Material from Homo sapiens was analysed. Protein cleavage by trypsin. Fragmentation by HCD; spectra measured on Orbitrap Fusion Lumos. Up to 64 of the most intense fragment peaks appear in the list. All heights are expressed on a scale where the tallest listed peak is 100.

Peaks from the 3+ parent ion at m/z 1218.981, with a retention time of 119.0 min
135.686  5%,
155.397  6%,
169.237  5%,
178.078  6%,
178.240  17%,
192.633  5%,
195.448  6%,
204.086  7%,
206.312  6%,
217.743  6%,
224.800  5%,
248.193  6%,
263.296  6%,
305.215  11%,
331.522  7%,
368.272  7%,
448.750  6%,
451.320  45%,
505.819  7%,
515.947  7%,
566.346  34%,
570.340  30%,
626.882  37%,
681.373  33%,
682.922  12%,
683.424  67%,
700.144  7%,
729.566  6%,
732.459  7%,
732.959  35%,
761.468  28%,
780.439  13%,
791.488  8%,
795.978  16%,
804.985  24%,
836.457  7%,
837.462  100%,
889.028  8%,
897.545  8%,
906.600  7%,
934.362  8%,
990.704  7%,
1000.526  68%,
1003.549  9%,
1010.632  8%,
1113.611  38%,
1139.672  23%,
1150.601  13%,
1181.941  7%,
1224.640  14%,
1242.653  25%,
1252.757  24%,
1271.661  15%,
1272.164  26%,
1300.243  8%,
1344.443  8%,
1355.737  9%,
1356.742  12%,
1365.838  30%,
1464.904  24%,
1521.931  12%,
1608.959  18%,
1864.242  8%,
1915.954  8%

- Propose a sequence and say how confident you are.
  - (+304.21)-C(+57.02)K(+304.21)LELLVGSPASC(+57.02)M(+15.99)ELELYGVDDK(+304.21) (confidence 99%)

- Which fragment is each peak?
  305.215: tag ion
451.320: y1
505.819: b3(2+)
566.346: y2
570.340: b4(2+)
626.882: b5(2+)
681.373: y3
683.424: b6(2+)
732.959: b7(2+)
761.468: b8(2+)
780.439: y4
795.978: b9-18(2+)
804.985: b9(2+)
837.462: y5
889.028: b11(2+)
897.545: b2
1000.526: y6
1003.549: b13-18(2+)
1010.632: b3
1113.611: y7
1139.672: b4
1150.601: b15(2+)
1224.640: y8-18
1242.653: y8
1252.757: b5
1271.661: b17(2+)
1272.164: b17(2+) iso1
1355.737: y9
1356.742: y9 iso1
1365.838: b6
1464.904: b7
1521.931: b8
1608.959: b9